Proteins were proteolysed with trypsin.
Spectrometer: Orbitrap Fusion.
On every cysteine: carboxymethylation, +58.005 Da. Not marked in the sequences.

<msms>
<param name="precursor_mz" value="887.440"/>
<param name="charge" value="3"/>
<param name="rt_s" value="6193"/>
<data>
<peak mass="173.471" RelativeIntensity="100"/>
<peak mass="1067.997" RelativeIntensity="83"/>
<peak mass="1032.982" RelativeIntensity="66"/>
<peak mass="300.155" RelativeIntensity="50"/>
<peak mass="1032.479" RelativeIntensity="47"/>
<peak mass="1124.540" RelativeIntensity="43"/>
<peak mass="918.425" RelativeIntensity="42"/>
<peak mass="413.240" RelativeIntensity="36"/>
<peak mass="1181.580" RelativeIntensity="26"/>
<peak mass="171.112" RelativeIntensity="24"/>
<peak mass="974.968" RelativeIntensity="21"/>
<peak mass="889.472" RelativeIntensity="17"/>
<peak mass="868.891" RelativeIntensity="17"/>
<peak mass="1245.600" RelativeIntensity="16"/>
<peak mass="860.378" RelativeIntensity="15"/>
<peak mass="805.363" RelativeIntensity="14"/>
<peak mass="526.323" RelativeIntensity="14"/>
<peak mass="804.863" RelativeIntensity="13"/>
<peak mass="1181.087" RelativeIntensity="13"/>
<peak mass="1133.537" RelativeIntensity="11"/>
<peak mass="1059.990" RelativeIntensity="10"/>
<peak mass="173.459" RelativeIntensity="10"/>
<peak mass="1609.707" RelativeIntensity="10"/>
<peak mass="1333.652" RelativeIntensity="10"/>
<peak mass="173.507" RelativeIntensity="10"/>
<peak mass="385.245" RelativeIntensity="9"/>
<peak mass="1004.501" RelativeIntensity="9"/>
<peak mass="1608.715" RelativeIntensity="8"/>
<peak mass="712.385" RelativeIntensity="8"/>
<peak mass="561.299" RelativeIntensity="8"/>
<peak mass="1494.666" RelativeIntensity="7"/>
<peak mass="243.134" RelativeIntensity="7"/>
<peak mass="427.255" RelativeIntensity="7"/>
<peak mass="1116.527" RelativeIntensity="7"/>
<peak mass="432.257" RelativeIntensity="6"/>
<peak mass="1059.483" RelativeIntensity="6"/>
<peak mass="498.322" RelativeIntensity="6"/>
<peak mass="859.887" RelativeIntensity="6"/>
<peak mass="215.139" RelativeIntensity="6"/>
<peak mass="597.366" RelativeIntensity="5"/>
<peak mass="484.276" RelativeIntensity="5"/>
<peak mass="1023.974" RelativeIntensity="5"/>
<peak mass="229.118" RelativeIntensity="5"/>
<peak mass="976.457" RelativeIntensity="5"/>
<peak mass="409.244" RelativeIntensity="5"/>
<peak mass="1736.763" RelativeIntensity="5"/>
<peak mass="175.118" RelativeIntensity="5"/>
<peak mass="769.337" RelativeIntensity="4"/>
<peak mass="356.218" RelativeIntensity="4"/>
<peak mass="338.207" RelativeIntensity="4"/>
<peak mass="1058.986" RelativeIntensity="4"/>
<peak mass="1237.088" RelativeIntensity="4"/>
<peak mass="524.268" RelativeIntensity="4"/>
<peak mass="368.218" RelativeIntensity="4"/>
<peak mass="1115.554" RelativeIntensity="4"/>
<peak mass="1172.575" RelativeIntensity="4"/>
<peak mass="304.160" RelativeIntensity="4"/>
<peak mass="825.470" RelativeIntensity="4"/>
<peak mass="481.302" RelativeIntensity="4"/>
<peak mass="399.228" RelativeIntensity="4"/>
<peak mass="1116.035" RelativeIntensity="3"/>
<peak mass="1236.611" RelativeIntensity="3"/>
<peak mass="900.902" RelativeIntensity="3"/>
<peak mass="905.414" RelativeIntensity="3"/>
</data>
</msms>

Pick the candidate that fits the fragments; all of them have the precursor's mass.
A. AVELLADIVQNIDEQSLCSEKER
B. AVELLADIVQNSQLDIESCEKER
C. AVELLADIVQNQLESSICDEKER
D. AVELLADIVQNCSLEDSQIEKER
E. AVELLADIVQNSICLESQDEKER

Result: D, AVELLADIVQNCSLEDSQIEKER.

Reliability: 99%
Peak labels:
  1068.00 y18++
  1032.98 y17++ 13C
  300.16 b3+
  1032.48 y17++
  1124.54 y19++
  918.43 y15++
  413.24 b4+
  1181.58 y20++ 13C
  171.11 b2+
  974.97 y16++
  889.47 y7+
  868.89 y14++
  1245.60 y21++
  860.38 y14-NH3++
  805.36 y13++ 13C
  526.32 b5+
  804.86 y13++
  1181.09 y20++
  1133.54 y9+
  1059.99 y18-NH3++ 13C
  1609.71 y13+ 13C
  1333.65 y11+
  385.25 a4+
  1004.50 y8+
  1608.72 y13+
  712.39 b7+
  561.30 y4+
  1494.67 y12+
  243.13 int. EL
  427.26 int. ELLA
  1116.53 y9-NH3+
  432.26 y3+
  1059.48 y18-NH3++
  859.89 y14-H2O++
  215.14 int. EL-CO
  597.37 b6+
  1023.97 y17-NH3++
  229.12 int. VE
  1736.76 y14+
  175.12 y1+
  356.22 int. ELL
  338.21 int. ELL-H2O
  1058.99 y18-H2O++
  1237.09 y21-NH3++
  1172.58 y20-NH3++
  304.16 y2+
  825.47 b8+
  1116.04 y19-NH3++
  1236.61 y21-H2O++